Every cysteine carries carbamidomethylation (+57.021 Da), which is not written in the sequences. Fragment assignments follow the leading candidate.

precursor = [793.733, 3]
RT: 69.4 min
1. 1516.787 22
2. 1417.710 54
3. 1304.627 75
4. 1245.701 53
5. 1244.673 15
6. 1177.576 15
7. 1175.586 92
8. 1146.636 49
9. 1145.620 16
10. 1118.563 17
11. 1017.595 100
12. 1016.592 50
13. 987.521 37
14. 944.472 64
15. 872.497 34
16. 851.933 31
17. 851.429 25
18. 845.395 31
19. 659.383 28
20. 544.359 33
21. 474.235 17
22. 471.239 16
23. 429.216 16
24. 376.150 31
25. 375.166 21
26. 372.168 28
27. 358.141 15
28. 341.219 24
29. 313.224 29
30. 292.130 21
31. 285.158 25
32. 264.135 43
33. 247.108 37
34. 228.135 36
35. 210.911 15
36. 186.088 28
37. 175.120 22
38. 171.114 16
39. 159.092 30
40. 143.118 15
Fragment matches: y1+ (175.120), y4+ (544.359), y5+ (659.383), y7+ (872.497), y8+ (987.521), y9+ (1118.563), y10+ (1175.586), y11+ (1304.627), y12+ (1417.710), y13+ (1516.787), y15++ (851.429), y16++ (944.472), b2+ (292.130), b3-H2O+ (375.166), b3-NH3+ (376.150), b4-H2O+ (474.235), b7-H2O+ (845.395), a2+ (264.135), int GQ (186.088), int QV (228.135), int GQV (285.158), int QVI (341.219), int WGQ (372.168), int VWGQ (471.239), imm(W) (159.092), y15++ M+1 (851.933)
Potential peptides:
1) QYTVWGQVIEGMDNVDQIKR (confidence 99%)
Modified residues: none | Formula: C104H163N29O33S | Theoretical neutral mass: 2378.1689 Da | Organism: Brucella abortus

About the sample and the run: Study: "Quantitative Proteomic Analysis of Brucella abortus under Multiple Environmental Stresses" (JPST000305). The sample comes from Brucella abortus. The digestion used trypsin. Spectra were acquired on Q Exactive.